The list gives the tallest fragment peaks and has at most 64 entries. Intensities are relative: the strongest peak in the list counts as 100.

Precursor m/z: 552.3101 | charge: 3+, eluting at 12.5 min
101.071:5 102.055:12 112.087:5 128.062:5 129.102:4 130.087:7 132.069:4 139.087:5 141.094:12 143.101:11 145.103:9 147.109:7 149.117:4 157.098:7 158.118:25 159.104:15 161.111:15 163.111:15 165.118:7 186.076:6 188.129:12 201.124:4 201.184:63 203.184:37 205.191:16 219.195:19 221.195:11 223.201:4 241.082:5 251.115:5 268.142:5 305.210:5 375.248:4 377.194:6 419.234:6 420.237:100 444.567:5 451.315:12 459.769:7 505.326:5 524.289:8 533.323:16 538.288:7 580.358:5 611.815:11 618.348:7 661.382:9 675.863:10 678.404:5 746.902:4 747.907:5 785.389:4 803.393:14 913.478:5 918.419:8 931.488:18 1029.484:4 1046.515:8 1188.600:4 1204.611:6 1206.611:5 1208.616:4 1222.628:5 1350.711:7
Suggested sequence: (+304.21)-DIQREEEK(+304.21)
Assignment confidence: high
PTMs: an iTRAQ 8-plex tag on the N-terminus and an iTRAQ 8-plex tag on K8
Calculated mass: 1653.9147 Da
Intensity explained: 28%
Bonds covered: 5 of 7
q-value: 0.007
Protein: Charged multivesicular body protein 3 (Chmp3, Q8CGS4)
Protein positions: 36-43
Observed mass: 1653.908 Da
Matched peaks:
- 101.071: immonium Q
- 102.055: immonium E
- 112.087: immonium R-17
- 305.210: tag ion
- 420.237: b1
- 451.315: y1
- 505.326: a2
- 533.323: b2
- 538.288: b6(2+)
- 580.358: y2
- 618.348: y7(2+)
- 661.382: b3
- 1204.611: b7

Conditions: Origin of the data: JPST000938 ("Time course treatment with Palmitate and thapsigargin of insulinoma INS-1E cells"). The sample was prepared from Rattus rattus. Conditions of this sample: material: INS-1E insulinoma cells; strain: INS-1E. The sample was digested using trypsin. Instrument: LTQ Orbitrap Velos (fragmentation by HCD).